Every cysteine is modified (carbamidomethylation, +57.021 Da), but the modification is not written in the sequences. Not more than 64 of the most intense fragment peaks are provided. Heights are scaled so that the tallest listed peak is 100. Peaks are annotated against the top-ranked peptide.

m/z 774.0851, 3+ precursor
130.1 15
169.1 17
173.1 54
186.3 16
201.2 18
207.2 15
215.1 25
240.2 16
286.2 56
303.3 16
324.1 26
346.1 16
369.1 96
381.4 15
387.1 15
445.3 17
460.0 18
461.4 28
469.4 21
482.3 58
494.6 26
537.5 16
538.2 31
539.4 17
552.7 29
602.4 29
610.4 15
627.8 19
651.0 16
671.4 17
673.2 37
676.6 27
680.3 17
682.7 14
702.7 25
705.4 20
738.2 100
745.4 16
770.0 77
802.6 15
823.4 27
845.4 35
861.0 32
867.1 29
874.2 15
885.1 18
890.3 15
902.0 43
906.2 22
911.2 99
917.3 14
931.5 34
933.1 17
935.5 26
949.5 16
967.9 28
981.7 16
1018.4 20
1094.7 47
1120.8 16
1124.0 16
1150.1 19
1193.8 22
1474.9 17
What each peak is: 303.3 = y2 +KR, 802.6 = y7, 931.5 = y8 +E, 1094.7 = y9 +Y, 1193.8 = y10 +V, 460.0 = y12+++ +AL, 1474.9 = y13 +P, 738.2 = y13++, 911.2 = y17++, 967.9 = y18++ +L, 1018.4 = y19++ +T, 173.1 = b1 +[+43.0058]-E, 286.2 = b2 +L, 902.0 = y17-H2O++, 369.1 = b3-H2O, 482.3 = b4-H2O
Proposed peptide: [+43.0058]-ELTLSSTAPALVYEEGSLIKR
Chance of being right: 90%
Runners-up: none close
Elemental formula: C102H170N26O35; Monoisotopic mass: 2319.2322 Da; Explained intensity: 41%; Bond coverage: 11 of 20; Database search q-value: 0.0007; Protein: Ribonuclease E (rne, A0AAX3WBP7); Protein's organism: Methylorubrum extorquens; Measured neutral mass: 2319.233 Da; Order taken from the database: S5-A8, A10-L11, E15-I19, K20-R21

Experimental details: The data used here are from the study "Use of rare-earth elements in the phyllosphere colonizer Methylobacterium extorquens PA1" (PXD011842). The sample under study is from Methylorubrum extorquens PA1. Recorded for this sample: strain: PA1; material: bacterial cells. Digest: trypsin. MS instrument: Orbitrap Fusion | fragmentation: HCD. Fragment masses are of low resolution, good to about 0.5 m/z.